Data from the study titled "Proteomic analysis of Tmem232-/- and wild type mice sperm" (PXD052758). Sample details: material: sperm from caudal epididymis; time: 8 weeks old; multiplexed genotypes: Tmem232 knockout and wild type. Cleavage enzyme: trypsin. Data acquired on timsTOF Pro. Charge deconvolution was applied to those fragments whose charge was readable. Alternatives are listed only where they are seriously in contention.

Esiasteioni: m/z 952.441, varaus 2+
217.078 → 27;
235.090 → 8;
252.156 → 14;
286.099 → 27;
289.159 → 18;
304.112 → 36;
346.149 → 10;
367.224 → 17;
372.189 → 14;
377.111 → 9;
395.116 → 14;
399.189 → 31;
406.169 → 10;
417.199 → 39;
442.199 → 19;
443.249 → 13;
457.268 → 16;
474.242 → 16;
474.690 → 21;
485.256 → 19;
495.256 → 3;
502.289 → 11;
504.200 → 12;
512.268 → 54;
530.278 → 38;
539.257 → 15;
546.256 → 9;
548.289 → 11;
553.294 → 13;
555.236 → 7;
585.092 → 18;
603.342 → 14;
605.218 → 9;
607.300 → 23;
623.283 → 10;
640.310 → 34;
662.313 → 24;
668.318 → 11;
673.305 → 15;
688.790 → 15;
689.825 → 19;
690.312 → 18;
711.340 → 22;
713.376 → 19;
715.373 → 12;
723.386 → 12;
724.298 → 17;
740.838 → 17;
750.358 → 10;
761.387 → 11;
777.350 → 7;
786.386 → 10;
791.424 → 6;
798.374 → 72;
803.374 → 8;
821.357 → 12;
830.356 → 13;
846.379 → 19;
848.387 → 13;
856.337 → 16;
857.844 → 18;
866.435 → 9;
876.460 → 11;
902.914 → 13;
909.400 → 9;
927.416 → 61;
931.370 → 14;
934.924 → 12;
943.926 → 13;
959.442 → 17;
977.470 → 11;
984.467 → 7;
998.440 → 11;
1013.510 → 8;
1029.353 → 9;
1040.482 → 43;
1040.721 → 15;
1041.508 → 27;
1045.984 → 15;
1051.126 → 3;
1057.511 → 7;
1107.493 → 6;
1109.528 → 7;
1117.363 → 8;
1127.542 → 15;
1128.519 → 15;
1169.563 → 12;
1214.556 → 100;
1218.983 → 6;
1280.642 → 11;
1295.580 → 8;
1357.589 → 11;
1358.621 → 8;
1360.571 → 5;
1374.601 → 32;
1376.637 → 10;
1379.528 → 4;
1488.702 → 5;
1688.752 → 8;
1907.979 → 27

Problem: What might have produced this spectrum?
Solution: SESLLC(cam)SSLESATYSNR
Probability correct: 0.99

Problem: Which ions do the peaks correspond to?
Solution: 289.159 (y(2)); 539.257 (y(4)); 640.310 (y(5)); 711.340 (y(6)); 798.374 (y(7)); 927.416 (y(8)); 1040.482 (y(9)); 1127.542 (y(10)); 1214.556 (y(11)); 1374.601 (y(12)); 217.078 (b(2)); 304.112 (b(3)); 417.199 (b(4)); 530.278 (b(5)); 690.312 (b(6)); 777.350 (b(7)); 977.470 (b(9)); 623.283 (y(5)-NH3); 909.400 (y(8)-H2O); 1109.528 (y(10)-H2O); 1357.589 (y(12)-NH3); 286.099 (b(3)-H2O); 399.189 (b(4)-H2O); 512.268 (b(5)-H2O); 846.379 (b(8)-H2O); 959.442 (b(9)-H2O); 502.289 (a(5)); 662.313 (a(6)); 943.926 (p-NH3++); 443.249 (internal ESLL)

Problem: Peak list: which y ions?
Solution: y2, y4, y5, y6, y7, y8, y9, y10, y11 and y12.